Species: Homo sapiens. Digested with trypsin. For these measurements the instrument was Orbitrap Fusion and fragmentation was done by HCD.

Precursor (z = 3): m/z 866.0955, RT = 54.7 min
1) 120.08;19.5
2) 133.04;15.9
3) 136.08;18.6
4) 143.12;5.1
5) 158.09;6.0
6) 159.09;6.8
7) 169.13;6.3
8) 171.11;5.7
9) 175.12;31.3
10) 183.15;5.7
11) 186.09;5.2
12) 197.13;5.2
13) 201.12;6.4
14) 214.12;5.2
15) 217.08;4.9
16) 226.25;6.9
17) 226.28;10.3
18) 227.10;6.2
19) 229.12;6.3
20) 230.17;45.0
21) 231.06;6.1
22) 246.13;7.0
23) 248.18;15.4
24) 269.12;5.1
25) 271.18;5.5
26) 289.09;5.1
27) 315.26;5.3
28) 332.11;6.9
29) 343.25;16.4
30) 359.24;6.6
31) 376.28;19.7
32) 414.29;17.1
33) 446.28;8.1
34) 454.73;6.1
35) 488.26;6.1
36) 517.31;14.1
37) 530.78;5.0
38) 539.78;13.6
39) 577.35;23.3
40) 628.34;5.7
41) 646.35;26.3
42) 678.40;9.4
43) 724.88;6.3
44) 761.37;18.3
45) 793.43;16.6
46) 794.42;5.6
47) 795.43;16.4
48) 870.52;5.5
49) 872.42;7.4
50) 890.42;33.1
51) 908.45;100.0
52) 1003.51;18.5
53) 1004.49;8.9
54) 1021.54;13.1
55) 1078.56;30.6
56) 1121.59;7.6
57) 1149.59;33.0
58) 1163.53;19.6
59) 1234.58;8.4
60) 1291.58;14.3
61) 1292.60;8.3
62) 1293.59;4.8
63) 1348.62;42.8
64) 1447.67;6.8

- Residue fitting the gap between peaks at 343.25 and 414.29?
  The interval measures 71.04 and matches alanine (A), residue mass 71.04.

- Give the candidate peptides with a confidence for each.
  - (tmt)-LAYTDDLGAVGGAC(cam)LEDEASALR, high

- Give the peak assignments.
  - 133.04: imm(C(cam))
- 136.08: imm(Y)
- 143.12: internal LG-28
- 158.09: y1-17
- 171.11: internal LG
- 175.12: y1
- 186.09: internal GGA
- 201.12: internal DL-28
- 214.12: internal VGG
- 217.08: internal TD
- 229.12: internal DL
- 230.17: cleaved tag
- 231.06: internal DD
- 271.18: y2-17
- 289.09: internal GAC(cam)
- 315.26: a1
- 332.11: internal TDD
- 343.25: b1
- 359.24: y3
- 414.29: b2
- 446.28: y4
- 517.31: y5
- 577.35: b3
- 628.34: y6-18
- 646.35: y6
- 678.40: b4
- 761.37: y7
- 793.43: b5
- 872.42: y8-18
- 890.42: y8
- 908.45: b6
- 1003.51: y9
- 1021.54: b7
- 1078.56: b8
- 1121.59: a9
- 1149.59: b9
- 1163.53: y10
- 1234.58: y11
- 1291.58: y12
- 1348.62: y13
- 1447.67: y14